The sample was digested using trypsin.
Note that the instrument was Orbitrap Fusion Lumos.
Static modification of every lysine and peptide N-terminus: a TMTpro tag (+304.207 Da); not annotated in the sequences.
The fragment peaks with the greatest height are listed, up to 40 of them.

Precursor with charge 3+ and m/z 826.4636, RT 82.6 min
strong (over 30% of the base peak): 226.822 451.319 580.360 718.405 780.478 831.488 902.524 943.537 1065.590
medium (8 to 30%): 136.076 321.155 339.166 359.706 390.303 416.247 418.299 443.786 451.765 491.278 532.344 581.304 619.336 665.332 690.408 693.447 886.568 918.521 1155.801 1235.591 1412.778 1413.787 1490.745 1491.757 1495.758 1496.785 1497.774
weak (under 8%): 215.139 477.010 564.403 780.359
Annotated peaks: Imm-Y (136.08), int(TL) (215.14), y1 (451.32), b2 (491.28), y2 (580.36), b3 (619.34), a4 (690.41), y3 (693.45), b4 (718.41), y4 (780.48), b5 (831.49), b6 (902.52), y5 (943.54), b7 (1065.59)
Sequences that fit: {"GEQVLAYPGTTLYSLEK": "99%"}
Modified residues: only the fixed ones; Mass error: -0.8 ppm; Intensity explained: 50%; Cleavages seen: 11 of 16; Order taken from the database: G1-E2, P8-L12